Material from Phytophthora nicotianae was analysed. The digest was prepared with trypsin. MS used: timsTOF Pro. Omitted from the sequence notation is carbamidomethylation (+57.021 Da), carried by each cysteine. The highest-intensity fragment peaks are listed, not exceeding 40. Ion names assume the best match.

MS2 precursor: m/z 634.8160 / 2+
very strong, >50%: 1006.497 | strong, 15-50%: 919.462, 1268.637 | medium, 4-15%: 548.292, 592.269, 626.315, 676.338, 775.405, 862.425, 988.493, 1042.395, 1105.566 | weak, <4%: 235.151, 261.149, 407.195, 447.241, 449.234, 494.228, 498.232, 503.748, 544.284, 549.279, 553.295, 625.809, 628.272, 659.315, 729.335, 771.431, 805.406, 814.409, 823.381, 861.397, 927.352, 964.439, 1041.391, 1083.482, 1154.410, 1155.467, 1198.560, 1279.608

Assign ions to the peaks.
y(9): 1006.497
parent: 1268.637
y(8): 919.462
y(10): 1105.566
y(5): 676.338
parent-NH3++: 626.315
y(4): 548.292
y(6): 775.405
y(9)-H2O: 988.493
y(7): 862.425
y(5)-NH3: 659.315
parent-H2O++: 625.809
b(5): 494.228
y(10)-H2O++: 544.284
b(4): 407.195
y(10)++: 553.295
y(3): 447.241
y(9)++: 503.748

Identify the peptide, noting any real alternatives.
- YVSGSVQTWNK	high

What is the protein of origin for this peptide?
1,3-beta-glucan synthase (L914_15783, W2MQK8), residues 144 to 154; it is shared, with other genes numbering 2.